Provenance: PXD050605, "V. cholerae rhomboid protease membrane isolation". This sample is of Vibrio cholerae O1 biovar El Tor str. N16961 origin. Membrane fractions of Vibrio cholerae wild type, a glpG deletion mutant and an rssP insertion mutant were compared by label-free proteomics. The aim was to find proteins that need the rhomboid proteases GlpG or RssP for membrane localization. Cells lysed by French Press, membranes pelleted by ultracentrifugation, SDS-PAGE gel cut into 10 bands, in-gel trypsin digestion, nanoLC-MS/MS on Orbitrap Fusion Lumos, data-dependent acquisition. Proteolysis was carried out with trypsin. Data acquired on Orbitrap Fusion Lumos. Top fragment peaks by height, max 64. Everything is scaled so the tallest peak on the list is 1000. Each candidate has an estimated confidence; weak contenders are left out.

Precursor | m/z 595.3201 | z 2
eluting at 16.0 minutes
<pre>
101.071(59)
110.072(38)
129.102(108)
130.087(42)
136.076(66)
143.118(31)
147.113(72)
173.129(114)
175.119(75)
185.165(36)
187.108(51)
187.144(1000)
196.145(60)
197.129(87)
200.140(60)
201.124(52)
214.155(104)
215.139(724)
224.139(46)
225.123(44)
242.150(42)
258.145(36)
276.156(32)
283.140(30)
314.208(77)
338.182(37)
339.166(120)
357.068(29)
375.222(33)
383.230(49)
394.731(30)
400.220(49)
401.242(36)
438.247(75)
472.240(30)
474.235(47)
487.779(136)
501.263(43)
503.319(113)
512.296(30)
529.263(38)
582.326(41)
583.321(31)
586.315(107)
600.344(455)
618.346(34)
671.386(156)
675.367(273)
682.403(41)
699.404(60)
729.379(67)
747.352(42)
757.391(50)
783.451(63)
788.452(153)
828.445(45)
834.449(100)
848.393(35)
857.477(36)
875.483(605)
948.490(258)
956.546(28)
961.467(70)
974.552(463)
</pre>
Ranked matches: {"QLNYAPSAVAR": "very strong, 99%"}
Mods: none
Monoisotopic mass: 1188.6251 Da
Mass error: +0.4 ppm
Explained intensity: 24%
Bonds covered: 5 of 10
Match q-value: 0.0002
Source protein: HTH-type transcriptional repressor PurR (purR, Q9KRC1)
Position in protein: 42-52
Measured neutral mass: 1188.626 Da
Order not shown by the fragments: Q1-L2, P6-A10
Peak labels: a1 101.07; Imm-Y 136.08; y1 175.12; a2 214.16; b2-H2O 224.14; b2-NH3 225.12; b2 242.15; internal-SAV 258.15; b3-H2O 338.18; b3-NH3 339.17; y6-NH3 583.32; parent-H2O^2 586.32; y6 600.34; y7 671.39; y8 834.45; y9 948.49
Likely co-fragmented peptide: TLVSLGDKVEK, charge 2, m/z 594.85; its peaks: y1 147.11; b2 215.14; y2 276.16; b3 314.21; y3 375.22; b4 401.24; y4 503.32; y5 618.35; y6 675.37; y7 788.45; y8 875.48; y9 974.55